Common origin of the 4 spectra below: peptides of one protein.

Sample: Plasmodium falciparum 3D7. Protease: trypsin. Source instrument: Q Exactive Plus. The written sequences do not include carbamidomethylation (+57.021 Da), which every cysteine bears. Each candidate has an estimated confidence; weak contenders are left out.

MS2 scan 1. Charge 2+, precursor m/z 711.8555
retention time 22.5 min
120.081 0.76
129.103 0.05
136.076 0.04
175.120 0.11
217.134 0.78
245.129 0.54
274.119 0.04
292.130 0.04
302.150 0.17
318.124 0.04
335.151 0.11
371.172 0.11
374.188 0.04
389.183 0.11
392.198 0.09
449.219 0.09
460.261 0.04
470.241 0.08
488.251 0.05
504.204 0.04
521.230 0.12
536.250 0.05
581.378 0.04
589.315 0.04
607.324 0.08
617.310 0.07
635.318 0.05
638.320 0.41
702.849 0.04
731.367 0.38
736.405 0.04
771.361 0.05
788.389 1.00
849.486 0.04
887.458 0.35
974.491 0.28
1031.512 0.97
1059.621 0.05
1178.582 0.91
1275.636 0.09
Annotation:
175.120 → y1
335.151 → y2
521.230 → y3
731.367 → y5
788.389 → y6
887.458 → y7
974.491 → y8
1031.512 → y9
1178.582 → y10
1275.636 → y11
638.320 → y11++
245.129 → b2
392.198 → b3
449.219 → b4
536.250 → b5
635.318 → b6
318.124 → y2-NH3
504.204 → y3-NH3
771.361 → y6-NH3
374.188 → b3-H2O
617.310 → b6-H2O
217.134 → a2
607.324 → a6
702.849 → p-H2O++
274.119 → FGS-H2O internal
292.130 → FGS internal
302.150 → PFG internal
389.183 → PFGS internal
488.251 → PFGSV internal
120.081 → imm F
Top hit: FPFGSVGPLWCR (0.99)

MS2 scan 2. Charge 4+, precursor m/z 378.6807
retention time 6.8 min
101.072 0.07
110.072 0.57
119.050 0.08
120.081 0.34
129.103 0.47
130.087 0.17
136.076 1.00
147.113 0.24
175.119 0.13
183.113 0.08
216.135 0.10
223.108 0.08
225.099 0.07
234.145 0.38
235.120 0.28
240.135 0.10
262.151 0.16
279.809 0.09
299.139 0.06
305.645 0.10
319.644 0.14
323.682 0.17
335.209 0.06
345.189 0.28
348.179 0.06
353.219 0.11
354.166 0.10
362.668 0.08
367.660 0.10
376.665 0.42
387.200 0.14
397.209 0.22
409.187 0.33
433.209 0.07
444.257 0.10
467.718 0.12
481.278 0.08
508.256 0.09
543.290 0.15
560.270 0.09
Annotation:
147.113 → y1
234.145 → y2
397.209 → y3
560.270 → y4
235.120 → b2
319.644 → b5++
376.665 → b6++
433.209 → b7++
129.103 → y1-H2O
130.087 → y1-NH3
216.135 → y2-H2O
354.166 → b3-H2O
367.660 → b6-H2O++
467.718 → b8-H2O++
110.072 → imm H
136.076 → imm Y
Top hit: HPHEHNLSYYSK (0.99)

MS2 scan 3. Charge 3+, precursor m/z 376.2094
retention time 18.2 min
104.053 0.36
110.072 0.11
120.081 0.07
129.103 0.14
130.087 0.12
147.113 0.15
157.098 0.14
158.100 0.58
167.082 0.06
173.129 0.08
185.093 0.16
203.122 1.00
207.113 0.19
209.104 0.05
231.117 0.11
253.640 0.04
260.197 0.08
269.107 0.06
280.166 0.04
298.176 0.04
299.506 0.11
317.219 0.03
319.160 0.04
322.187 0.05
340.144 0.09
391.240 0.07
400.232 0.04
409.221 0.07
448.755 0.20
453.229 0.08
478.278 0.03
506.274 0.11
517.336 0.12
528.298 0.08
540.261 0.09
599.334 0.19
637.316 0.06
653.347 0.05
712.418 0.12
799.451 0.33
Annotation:
147.113 → y1
260.197 → y2
391.240 → y3
528.298 → y4
599.334 → y5
712.418 → y6
799.451 → y7
400.232 → y7++
448.755 → y8++
299.506 → y8+++
231.117 → b2
129.103 → y1-H2O
130.087 → y1-NH3
203.122 → a2
157.098 → PS-CO internal
167.082 → PS-H2O internal
185.093 → PS internal
209.104 → AH internal
269.107 → HM internal
280.166 → PSI-H2O internal
298.176 → PSI internal
322.187 → IAH internal
340.144 → AHM internal
409.221 → SIAH internal
453.229 → IAHM internal
506.274 → PSIAH internal
637.316 → PSIAHM internal
104.053 → imm M
110.072 → imm H
Top hit: MVPSIAHMLK (0.99)

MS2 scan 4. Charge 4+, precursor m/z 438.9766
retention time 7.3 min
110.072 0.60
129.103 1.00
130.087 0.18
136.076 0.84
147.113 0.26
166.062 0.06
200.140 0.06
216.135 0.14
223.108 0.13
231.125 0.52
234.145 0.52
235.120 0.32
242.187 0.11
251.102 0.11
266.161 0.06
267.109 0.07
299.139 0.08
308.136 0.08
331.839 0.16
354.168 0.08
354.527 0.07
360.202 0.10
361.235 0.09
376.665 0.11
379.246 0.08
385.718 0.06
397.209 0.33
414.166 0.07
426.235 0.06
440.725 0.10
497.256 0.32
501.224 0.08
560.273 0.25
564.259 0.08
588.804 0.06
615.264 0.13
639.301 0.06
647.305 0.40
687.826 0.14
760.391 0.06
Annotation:
147.113 → y1
234.145 → y2
397.209 → y3
560.273 → y4
647.305 → y5
760.391 → y6
639.301 → y10++
687.826 → y11++
242.187 → b2
379.246 → b3
497.256 → b8++
331.839 → b8+++
129.103 → y1-H2O
130.087 → y1-NH3
216.135 → y2-H2O
361.235 → b3-H2O
588.804 → b10-NH3++
223.108 → SY-CO internal
235.120 → HP internal
251.102 → SY internal
266.161 → KH internal
267.109 → HE internal
414.166 → SYY internal
501.224 → HPHE internal
615.264 → PHEHN internal
110.072 → imm H
136.076 → imm Y
Top hit: IKHPHEHNLSYYSK (0.99)

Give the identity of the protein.
Mitochondrial phosphate carrier protein (PF3D7_1202200, Q8I623).

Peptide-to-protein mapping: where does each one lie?
IKHPHEHNLSYYSK (19-32), HPHEHNLSYYSK (21-32), MVPSIAHMLK (167-176), FPFGSVGPLWCR (183-194).

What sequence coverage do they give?
Coverage: 36 of 324 residues, 11%.